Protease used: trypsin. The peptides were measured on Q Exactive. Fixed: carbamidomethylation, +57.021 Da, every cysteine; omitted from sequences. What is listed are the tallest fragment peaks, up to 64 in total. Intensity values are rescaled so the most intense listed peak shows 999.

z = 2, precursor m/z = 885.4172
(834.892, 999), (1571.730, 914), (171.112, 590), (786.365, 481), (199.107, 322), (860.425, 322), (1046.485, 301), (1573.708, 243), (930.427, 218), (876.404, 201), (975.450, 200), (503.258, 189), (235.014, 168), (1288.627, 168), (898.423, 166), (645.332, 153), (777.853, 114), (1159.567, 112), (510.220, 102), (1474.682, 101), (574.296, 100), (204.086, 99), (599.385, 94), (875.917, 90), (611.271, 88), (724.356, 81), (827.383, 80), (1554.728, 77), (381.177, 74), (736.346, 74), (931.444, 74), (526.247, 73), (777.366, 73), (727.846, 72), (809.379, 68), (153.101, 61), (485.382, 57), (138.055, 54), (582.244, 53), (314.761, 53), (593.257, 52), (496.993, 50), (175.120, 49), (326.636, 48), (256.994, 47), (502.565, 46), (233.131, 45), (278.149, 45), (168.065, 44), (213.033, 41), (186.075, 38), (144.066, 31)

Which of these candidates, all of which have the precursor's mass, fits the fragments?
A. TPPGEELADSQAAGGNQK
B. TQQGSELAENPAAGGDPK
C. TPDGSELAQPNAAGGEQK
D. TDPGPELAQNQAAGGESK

Candidate A, TPPGEELADSQAAGGNQK. b and y ions that find a matching peak: 15 for A, 1 for B, 4 for C and 2 for D.

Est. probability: 0.99
Assignments: 171.112 (a2), 199.107 (b2), 278.149 (b3-H2O), 381.177 (int(PPGE)), 503.258 (y5), 510.220 (int(PPGEE)), 574.296 (y6), 593.257 (b6-H2O), 611.271 (b6), 645.332 (y7), 724.356 (b7), 777.366 (b8-H2O), 777.853 (y16-NH3++), 786.365 (y16++), 834.892 (y17++), 860.425 (y9), 876.404 (prec-H2O++), 975.450 (y10), 1046.485 (y11), 1159.567 (y12), 1288.627 (y13), 1474.682 (y15), 1554.728 (y16-NH3), 1571.730 (y16)